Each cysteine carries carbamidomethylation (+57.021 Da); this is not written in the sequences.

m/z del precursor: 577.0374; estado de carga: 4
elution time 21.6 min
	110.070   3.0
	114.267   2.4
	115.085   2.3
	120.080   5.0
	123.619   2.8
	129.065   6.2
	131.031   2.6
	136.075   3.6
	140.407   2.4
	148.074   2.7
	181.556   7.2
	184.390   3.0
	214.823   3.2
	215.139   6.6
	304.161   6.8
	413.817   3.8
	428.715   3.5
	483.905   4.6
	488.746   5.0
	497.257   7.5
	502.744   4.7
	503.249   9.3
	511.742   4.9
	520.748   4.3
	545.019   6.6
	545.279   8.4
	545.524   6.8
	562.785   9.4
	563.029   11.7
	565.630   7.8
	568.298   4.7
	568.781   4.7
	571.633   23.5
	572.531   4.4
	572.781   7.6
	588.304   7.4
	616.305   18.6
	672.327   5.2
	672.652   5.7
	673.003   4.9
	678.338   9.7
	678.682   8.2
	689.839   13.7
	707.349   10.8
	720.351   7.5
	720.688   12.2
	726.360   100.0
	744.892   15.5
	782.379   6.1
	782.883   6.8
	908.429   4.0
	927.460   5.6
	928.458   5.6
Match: GAGSIREAGGAFGKREQAEEER (90%)
Modifications: none | Theoretical neutral mass: 2304.1207 Da | Precursor mass error: -0.1 ppm | Matched intensity: 49% | Bond coverage: 8 of 21 | Organism: Homo sapiens | Precursor neutral mass: 2304.120 Da | Order taken from the database: G1-A2, I5-A8, G13-E20, E21-R22
Peak assignments: 120.080 = imm F, 129.065 = b2, 304.161 = y2, 428.715 = b10++, 483.905 = y12+++, 545.019 = y20++++, 572.531 = precursor-H2O++++, 572.781 = precursor-NH3++++, 616.305 = y10++, 678.338 = y18+++, 689.839 = y11++, 707.349 = y19+++, 726.360 = y20+++, 782.379 = y14++, 782.883 = y14++ iso1, 927.460 = b11, 928.458 = b19-NH3++

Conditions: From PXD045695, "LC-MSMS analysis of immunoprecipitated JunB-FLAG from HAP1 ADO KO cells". Species: Homo sapiens. Experimental condition: strain: HAP1; material: cells; genotype: ADO knockout, transfected with JUNB-FLAG plasmid; health: chronic myelogenous leukemia derived cell line; treatment: non-targeting control siRNA; dose: 25 nM siRNA; medium: IMDM; extract: JUNB-FLAG immunoprecipitation (Flag-Trap), Arg-C digest. Fragmentation by HCD; spectra measured on Orbitrap Eclipse.